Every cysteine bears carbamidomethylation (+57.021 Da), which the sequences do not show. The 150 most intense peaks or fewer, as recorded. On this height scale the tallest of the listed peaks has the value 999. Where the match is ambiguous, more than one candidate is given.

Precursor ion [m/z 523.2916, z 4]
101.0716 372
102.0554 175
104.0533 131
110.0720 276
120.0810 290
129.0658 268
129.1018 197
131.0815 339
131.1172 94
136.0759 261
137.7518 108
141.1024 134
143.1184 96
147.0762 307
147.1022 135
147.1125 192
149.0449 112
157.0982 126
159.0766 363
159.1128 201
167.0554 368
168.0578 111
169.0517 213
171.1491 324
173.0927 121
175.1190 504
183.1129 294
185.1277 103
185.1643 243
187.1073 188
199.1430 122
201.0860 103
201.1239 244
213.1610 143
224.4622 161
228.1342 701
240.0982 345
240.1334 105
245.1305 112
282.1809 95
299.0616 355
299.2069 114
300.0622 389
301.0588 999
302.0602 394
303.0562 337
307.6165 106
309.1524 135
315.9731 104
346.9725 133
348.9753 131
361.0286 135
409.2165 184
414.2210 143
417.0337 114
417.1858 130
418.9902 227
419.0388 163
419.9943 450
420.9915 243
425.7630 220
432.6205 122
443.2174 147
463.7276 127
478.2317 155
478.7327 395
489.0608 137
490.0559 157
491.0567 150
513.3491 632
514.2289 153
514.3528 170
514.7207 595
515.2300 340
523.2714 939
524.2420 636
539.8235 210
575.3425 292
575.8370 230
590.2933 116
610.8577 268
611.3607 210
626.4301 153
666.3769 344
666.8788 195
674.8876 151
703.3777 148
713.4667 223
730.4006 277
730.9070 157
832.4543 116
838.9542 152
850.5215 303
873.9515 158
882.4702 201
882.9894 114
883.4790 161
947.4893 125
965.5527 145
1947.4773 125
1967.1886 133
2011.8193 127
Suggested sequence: GAVVSAEQQAALDHSIPIKR [very high, 99%]
Modifications: none | Chemical formula: C90H152N28O29 | Calculated mass: 2089.1280 Da | Precursor mass error: +4.4 ppm | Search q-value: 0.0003 | From protein: Radial spoke head protein 9 homolog (RSP9, Q27YU5) | Protein positions: 19-38 | Species: Chlamydomonas reinhardtii | Peptide ends: one end was not made by the enzyme
Fragment matches: y1 (175.1190), y4 (513.3491), y5 (626.4301), y6 (713.4667), y7 (850.5215), y7++ (425.7630), y8 (965.5527), y9++ (539.8235), y10++ (575.3425), y11++ (610.8577), y12++ (674.8876), y15++ (838.9542), y16++ (882.4702), b2 (129.0658), b3 (228.1342), y12-NH3++ (666.3769), y13-NH3++ (730.4006), y16-NH3++ (873.9515), a2 (101.0716), Imm-E (102.0554), Imm-H (110.0720), y4 isotope (514.3528), y11++ isotope (611.3607), y12-NH3++ isotope (666.8788), y13-NH3++ isotope (730.9070)

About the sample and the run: This one is from Chlamydomonas reinhardtii. Sample conditions: strain: 21gr (CC-1690, mt+); genotype: wild type; material: cilia. Proteins were subjected to digestion with trypsin. Data were collected with HCD fragmentation on Q Exactive HF.